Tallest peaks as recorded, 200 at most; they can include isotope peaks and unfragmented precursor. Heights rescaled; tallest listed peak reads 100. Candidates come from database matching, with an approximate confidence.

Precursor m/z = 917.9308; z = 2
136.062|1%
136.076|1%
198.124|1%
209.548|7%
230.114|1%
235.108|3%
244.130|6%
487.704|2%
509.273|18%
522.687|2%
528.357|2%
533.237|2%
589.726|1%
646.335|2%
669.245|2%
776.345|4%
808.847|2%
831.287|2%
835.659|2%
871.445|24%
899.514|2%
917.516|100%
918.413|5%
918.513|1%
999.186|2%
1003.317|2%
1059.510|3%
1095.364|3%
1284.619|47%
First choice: YAQTSPQGMPQHPPAPQ, probability 0.90
Error: +0.1 ppm | Bonds covered: 7 of 16 | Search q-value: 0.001 | Order not shown by the fragments: Y1-A2, Q3-S5, P6-Q7, G8-M9, P10-Q11, P13-A15, P16-Q17
Identified fragments: 136.076 immonium Y; 230.114 internal QT; 235.108 b2+; 244.130 y2+; 509.273 y5+; 533.237 b5-H2O+; 646.335 y6+; 871.445 y8+; 1059.510 y10+; 1284.619 y12+

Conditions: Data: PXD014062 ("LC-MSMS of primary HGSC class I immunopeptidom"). The analysed material came from Homo sapiens. Conditions of this sample: material: ovarian tumor tissue; clinical group: high-grade serous ovarian carcinoma; extract: MHC class I immunoprecipitated peptides (W6/32). These peptides were analyzed without prior protease digestion. Source instrument: Q Exactive HF.